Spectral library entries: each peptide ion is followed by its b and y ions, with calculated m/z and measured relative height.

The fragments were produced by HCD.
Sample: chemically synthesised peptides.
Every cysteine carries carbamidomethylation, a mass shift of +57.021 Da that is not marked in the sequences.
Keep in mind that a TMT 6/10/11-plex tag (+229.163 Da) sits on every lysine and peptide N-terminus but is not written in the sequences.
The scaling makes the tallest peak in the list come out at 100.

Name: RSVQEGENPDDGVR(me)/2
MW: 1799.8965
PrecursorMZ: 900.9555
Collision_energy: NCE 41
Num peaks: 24
189.135 47 y1
288.203 3 y2
345.224 100 y3
386.271 11 b1
460.251 31 y4
473.303 4 b2
508.272 5 b7^2
565.294 6 b8^2
572.372 5 b3
613.820 4 b9^2
671.333 7 b10^2
672.331 6 y6
700.430 5 b4
728.847 7 b11^2
757.358 6 b12^2
786.374 9 y7
829.473 7 b5
886.494 4 b6
972.438 7 y9
1015.537 11 b7
1129.580 10 b8
1341.660 14 b10
1415.640 4 y13
1456.687 16 b11

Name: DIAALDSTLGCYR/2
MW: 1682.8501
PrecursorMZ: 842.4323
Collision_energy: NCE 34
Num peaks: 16
175.119 34 y1
338.182 24 y2
345.197 97 b1
458.281 39 b2
529.318 48 b3
600.355 47 b4
713.440 18 b5
828.466 100 b6
856.398 57 y7
915.498 9 b7
1016.546 20 b8
1084.509 12 y9
1129.630 9 b9
1186.652 16 b10
1226.583 18 y11
1339.667 21 y12

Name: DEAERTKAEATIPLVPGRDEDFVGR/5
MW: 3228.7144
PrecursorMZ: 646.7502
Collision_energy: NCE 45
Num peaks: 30
175.119 90 y1
232.140 29 y2
331.209 16 y3
345.197 51 b1
415.714 6 b5^2
453.926 3 b8^3
474.240 32 b2
478.277 100 y4
496.940 40 b9^3
520.619 13 b10^3
525.752 3 y9^2
554.302 30 b11^3
574.278 49 y10^2
591.996 3 b12^3
593.304 19 y5
623.812 15 y11^2
624.327 9 y17^3
644.867 11 b7^2
674.319 17 b4
680.354 12 y12^2
722.347 23 y6
728.881 25 y13^2
744.907 28 b9^2
780.425 12 b10^2
785.423 5 y14^2
830.949 13 b11^2
837.374 12 y7
887.491 4 b12^2
931.468 4 b6
1147.549 2 y10

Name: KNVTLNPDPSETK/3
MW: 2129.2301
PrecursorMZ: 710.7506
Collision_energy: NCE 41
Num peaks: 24
294.218 4 b1^2
351.239 16 b2^2
376.276 31 y1
395.729 9 y5^2
400.773 30 b3^2
451.297 65 b4^2
477.323 34 y2
507.839 24 b5^2
564.861 42 b6^2
587.428 9 b1
606.366 16 y3
613.387 2 b7^2
670.901 14 b8^2
693.398 30 y4
701.471 12 b2
790.451 100 y5
800.539 9 b3
901.587 16 b4
905.478 8 y6
1002.531 12 y7
1014.671 7 b5
1116.573 4 y8
1128.714 14 b6
1340.794 4 b8

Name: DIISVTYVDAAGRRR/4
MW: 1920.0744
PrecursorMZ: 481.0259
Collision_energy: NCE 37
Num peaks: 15
175.119 59 y1
308.194 2 y5^2
343.712 46 y6^2
345.197 39 b1
401.226 31 y7^2
450.760 53 y8^2
458.281 100 b2
532.291 53 y9^2
571.365 51 b3
582.815 71 y10^2
632.349 14 y11^2
658.397 63 b4
675.865 19 y12^2
757.466 9 b5
858.513 4 b6